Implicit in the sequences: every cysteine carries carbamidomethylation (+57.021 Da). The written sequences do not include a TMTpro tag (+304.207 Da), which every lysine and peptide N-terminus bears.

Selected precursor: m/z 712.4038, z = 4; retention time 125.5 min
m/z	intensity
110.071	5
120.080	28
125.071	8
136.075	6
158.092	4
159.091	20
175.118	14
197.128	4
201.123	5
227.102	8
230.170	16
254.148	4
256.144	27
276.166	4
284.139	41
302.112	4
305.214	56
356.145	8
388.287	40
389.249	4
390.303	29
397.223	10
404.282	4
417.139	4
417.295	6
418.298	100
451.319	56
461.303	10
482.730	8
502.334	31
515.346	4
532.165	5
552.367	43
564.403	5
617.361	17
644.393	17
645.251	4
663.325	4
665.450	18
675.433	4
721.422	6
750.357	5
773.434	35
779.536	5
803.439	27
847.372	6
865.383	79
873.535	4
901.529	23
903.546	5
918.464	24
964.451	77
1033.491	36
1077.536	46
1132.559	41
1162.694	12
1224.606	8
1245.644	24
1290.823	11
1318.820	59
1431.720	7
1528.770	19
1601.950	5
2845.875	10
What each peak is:
| m/z | ion |
|---|---|
| 175.12 | y1 |
| 276.17 | y2 |
| 389.25 | y3 |
| 502.33 | y4 |
| 617.36 | y5 |
| 803.44 | y6 |
| 918.46 | y7 |
| 1033.49 | y8 |
| 1132.56 | y9 |
| 1245.64 | y10 |
| 1431.72 | y11 |
| 1528.77 | y12 |
| 418.30 | b1 |
| 515.35 | b2 |
| 644.39 | b3 |
| 773.43 | b4 |
| 1318.82 | b6 |
| 1601.95 | b8 |
| 158.09 | y1-NH3 |
| 390.30 | a1 |
| 1290.82 | a6 |
| 227.10 | PE internal |
| 256.14 | PW-CO internal |
| 284.14 | PW internal |
| 302.11 | DW internal |
| 356.15 | PEE internal |
| 397.22 | PWL internal |
| 417.14 | DDW internal |
| 532.17 | DDWD internal |
| 675.43 | ELK internal |
| 901.53 | PEELK internal |
| 159.09 | imm W |
| 305.21 | intact tag |
Best candidate: IPEELKPWLVDDWDLITR (firm)
Mods: only the fixed ones; Chemical formula: C121[13C]14H210N26[15N]4O36; Monoisotopic mass: 2845.5875 Da; Precursor mass error: -0.5 ppm; Matched intensity: 57%; Bonds covered: 16 of 17; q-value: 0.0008; Protein: Mortality factor 4-like protein 1 (Morf4l1, P60762); Organism: Mus musculus; Observed mass: 2845.586 Da; Order taken from the database: L5-K6

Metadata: Source organism: Mus musculus. Conditions of this sample: material: chondrocytes; extract: total protein (unenriched); fraction: 09. Proteins were subjected to digestion with trypsin. The peptides were measured on Orbitrap Fusion Lumos.